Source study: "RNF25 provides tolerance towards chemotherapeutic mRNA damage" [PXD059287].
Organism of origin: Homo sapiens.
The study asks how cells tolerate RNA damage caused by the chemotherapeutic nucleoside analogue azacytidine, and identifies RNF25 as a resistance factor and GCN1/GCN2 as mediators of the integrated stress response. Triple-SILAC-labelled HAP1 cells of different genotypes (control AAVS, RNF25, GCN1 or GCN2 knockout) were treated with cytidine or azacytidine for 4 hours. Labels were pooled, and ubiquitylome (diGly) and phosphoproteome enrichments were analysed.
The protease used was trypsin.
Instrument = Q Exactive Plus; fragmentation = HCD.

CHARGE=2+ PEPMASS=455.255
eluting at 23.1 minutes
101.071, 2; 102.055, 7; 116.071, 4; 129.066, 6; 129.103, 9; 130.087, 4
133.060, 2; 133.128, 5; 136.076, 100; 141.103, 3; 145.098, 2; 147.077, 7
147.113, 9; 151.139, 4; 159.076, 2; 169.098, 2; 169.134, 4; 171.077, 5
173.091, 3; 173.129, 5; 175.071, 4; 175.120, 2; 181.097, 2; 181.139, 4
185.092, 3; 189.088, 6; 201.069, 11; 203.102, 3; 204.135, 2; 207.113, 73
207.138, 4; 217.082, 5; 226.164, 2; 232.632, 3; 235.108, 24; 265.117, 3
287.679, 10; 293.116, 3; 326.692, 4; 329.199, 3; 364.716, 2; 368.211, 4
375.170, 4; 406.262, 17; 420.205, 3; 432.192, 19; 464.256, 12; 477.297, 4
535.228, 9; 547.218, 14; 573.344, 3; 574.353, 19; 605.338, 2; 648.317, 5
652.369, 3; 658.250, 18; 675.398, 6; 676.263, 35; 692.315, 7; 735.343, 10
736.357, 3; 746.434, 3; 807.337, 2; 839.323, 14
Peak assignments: 136.076 = immonium Y, 207.113 = a2, 235.108 = b2, 574.353 = y6, 406.262 = y4, 287.679 = y6++, 675.398 = y7, 133.128 = y1-H2O, 477.297 = y5, 151.139 = y1, 141.103 = internal PA-CO, 746.434 = y8, 185.092 = internal PS, 329.199 = y7-H2O++, 173.091 = internal AT, 169.098 = internal PA, 145.098 = internal AT-CO, 159.076 = internal SA, 364.716 = y8-H2O++
Candidate: YATPAPSAK[+4.0251], 0.99
PTMs: a SILAC label on K9
Molecular formula: C41H60[2H]4N10O13
Matched intensity: 50%
Backbone bonds with an ion: 6 of 8
Protein's organism: Homo sapiens
Observed mass: 908.495 Da
Stretches of unproven order: P6-A8